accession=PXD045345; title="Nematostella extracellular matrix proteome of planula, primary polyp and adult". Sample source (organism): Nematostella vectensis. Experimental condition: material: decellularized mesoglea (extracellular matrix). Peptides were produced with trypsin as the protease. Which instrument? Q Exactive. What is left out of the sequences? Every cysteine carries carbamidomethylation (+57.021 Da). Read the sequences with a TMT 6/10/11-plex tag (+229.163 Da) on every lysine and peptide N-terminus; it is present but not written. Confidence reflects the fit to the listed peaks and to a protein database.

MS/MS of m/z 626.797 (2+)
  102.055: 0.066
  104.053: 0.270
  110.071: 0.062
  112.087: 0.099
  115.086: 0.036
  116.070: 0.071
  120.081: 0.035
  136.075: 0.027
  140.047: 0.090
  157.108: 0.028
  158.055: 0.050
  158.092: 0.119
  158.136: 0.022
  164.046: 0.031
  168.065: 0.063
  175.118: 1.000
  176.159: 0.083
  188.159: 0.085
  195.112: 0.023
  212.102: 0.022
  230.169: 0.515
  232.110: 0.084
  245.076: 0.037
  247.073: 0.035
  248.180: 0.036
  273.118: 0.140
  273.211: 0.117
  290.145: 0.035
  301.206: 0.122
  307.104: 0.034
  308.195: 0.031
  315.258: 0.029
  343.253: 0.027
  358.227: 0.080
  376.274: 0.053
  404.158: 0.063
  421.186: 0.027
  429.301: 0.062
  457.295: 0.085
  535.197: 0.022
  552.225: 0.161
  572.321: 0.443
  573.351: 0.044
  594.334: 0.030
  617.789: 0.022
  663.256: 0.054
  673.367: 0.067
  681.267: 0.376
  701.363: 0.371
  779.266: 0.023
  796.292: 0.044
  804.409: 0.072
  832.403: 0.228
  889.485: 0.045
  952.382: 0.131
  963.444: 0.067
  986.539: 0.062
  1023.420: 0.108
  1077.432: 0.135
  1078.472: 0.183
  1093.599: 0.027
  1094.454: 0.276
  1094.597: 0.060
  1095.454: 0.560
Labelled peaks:
m/z 175.118: y1 +R
m/z 290.145: y2 +D
m/z 421.186: y3 +M
m/z 552.225: y4 +M
m/z 681.267: y5 +E
m/z 796.292: y6 +D
m/z 952.382: y8 +GV
m/z 301.206: b1 +A
m/z 358.227: b2 +G
m/z 457.295: b3 +V
m/z 572.321: b4 +D
m/z 701.363: b5 +E
m/z 832.403: b6 +M
m/z 963.444: b7 +M
m/z 1078.472: b8 +D
m/z 157.108: y1-H2O
m/z 158.092: y1-NH3
m/z 273.118: y2-NH3
m/z 404.158: y3-NH3
m/z 535.197: y4-NH3
m/z 663.256: y5-H2O
m/z 779.266: y6-NH3
m/z 273.211: a1
m/z 429.301: a3
m/z 673.367: a5
m/z 804.409: a6
m/z 617.789: precursor-H2O²⁺
m/z 245.076: int DE
m/z 247.073: int MD
m/z 102.055: imm E
m/z 104.053: imm M
m/z 112.087: imm R-NH3
m/z 230.169: whole tag
Candidate: AGVDEMMDR
P(correct): 99%
PTMs: only the fixed ones
Chemical formula: C47[13C]4H86N13[15N]O18S2
Share of listed intensity explained: 69%
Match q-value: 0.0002
Observed mass: 1251.579 Da